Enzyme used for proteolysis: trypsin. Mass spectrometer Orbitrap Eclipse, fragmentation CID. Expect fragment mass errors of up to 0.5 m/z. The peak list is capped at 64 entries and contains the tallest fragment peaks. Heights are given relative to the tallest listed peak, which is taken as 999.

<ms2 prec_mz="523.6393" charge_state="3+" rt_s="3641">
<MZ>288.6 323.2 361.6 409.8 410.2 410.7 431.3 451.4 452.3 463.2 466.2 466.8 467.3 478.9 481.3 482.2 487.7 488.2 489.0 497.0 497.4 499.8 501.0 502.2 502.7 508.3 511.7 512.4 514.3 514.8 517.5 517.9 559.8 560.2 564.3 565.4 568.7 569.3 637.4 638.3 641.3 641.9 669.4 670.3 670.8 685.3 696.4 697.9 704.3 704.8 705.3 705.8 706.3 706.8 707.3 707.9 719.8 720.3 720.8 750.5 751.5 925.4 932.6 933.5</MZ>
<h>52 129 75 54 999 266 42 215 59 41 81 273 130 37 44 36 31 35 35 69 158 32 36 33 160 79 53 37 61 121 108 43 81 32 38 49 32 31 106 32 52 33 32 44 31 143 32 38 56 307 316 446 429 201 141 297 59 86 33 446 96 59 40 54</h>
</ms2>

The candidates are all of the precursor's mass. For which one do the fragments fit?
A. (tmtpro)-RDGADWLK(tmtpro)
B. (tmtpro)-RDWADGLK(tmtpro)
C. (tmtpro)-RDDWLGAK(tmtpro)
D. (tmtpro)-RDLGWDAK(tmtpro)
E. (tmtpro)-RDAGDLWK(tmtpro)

E, peptide (tmtpro)-RDAGDLWK(tmtpro). Matched b and y ions: 8 for A, 5 for B, 4 for C, 7 for D and 10 for E.

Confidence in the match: very strong
Fragment assignments: 410.2 is b5++, 451.4 is y1, 452.3 is y1 13C, 466.8 is b6++, 497.4 is y6++, 559.8 is b7++, 637.4 is y2, 638.3 is y2 13C, 704.3 is b4, 750.5 is y3, 751.5 is y3 13C, 932.6 is b6